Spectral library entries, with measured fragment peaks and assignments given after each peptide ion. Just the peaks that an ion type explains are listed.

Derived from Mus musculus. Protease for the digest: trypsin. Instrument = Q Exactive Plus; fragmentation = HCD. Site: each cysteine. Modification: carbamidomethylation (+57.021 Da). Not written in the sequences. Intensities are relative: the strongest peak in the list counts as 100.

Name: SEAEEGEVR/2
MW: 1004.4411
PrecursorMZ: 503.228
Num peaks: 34
72.0815 4 immonium V
84.0450 5 immonium E-H2O
102.0554 12 immonium E
158.0921 3 y1-NH3
173.0921 11 EA-CO internal
175.1191 19 y1
183.0765 3 EA-H2O internal
187.0714 3 EG internal
189.0871 85 a2
199.0714 4 b2-H2O
201.0871 17 EA internal
217.0820 83 b2
241.0831 3 EE-H2O internal
257.1606 3 y2-NH3
259.0926 2 EE internal
270.1085 5 b3-H2O
274.1874 28 y2
288.1189 18 b3
298.1028 2 EEG-H2O internal
312.1198 2 EAE-H2O internal
316.1144 2 EEG internal
330.1305 3 EAE internal
399.1513 2 b4-H2O
403.2297 3 y3
417.1625 3 b4
460.2517 39 y4
571.2846 6 y5-H2O
589.2942 53 y5
700.3264 7 y6-H2O
718.3369 40 y6
771.3693 2 y7-H2O
772.3533 3 y7-NH3
789.3739 100 y7
900.4069 3 y8-H2O
Confidence in the match: 0.99